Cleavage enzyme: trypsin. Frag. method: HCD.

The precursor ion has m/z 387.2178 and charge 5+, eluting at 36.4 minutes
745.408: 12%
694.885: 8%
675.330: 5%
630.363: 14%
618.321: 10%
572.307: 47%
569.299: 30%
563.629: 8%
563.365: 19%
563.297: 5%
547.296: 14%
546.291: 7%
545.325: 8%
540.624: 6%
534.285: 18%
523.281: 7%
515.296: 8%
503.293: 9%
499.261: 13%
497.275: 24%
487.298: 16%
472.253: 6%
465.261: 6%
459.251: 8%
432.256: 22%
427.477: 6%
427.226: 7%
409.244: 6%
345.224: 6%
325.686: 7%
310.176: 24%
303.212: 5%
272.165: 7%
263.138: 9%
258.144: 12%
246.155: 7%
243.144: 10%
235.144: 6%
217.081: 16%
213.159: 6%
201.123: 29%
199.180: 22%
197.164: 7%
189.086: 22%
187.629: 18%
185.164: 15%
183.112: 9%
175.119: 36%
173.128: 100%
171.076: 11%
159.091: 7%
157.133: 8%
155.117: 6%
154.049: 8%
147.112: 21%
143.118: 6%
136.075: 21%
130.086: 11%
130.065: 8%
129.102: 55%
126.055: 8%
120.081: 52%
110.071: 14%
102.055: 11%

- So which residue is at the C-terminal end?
  R, that is, arginine.

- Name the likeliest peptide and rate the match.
  LLSETEKRPFIDEAKR, probability 98%

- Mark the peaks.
  m/z 175.12: y1+
m/z 303.21: y2+
m/z 187.63: y3++
m/z 503.29: y4+
m/z 618.32: y5+
m/z 630.36: y10++
m/z 694.89: y11++
m/z 745.41: y12++
m/z 497.28: y12+++
m/z 569.30: y14+++
m/z 243.14: y4-H2O++
m/z 199.18: a2+
m/z 515.30: internal TEKR
m/z 102.06: immonium E
m/z 120.08: immonium F

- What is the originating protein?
  Transcription factor SOX-2 (SOX2, P48431), residues 81 to 96.

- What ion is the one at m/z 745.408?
  The ion at m/z 745.408 is y12++, corresponding to the last 12 residues (TEKRPFIDEAKR), charge 2+.

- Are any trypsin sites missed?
  2 altogether: after K7 and K15.